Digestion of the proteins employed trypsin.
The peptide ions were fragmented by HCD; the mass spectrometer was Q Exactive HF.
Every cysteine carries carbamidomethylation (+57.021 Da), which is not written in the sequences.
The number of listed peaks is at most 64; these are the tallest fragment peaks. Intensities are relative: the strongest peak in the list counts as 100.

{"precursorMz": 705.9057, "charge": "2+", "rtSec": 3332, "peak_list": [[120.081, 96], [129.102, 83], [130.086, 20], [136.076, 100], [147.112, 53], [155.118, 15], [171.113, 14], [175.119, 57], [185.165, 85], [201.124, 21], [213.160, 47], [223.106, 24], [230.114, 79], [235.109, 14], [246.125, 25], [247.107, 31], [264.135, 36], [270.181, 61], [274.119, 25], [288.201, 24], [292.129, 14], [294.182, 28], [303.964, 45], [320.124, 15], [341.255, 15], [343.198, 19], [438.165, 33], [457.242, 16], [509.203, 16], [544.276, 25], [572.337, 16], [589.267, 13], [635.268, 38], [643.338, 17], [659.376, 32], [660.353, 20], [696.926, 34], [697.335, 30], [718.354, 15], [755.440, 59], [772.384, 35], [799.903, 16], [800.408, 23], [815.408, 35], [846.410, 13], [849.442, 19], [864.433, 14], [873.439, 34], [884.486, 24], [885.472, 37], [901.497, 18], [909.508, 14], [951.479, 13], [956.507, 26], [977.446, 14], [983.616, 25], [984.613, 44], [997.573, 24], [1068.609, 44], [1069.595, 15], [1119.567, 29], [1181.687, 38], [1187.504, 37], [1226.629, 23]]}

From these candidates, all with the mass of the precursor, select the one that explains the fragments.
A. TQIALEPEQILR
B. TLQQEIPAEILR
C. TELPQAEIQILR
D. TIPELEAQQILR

Option A: TQIALEPEQILR.

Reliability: 99%
Fragment ions: {"y1+": 175.12, "b2+": 230.11, "y2+": 288.20, "b3+": 343.20, "y6+": 755.44, "y7+": 884.49, "y8+": 997.57, "y9+": 1068.61, "y10+": 1181.69}
Likely also present: QYYALEVSYFK/2 at m/z 705.85, with y1+ 147.11, b2+ 292.13, y2+ 294.18, y3+ 457.24, y4+ 544.28, y6+ 772.38, y7+ 885.47, y8+ 956.51, y9+ 1119.57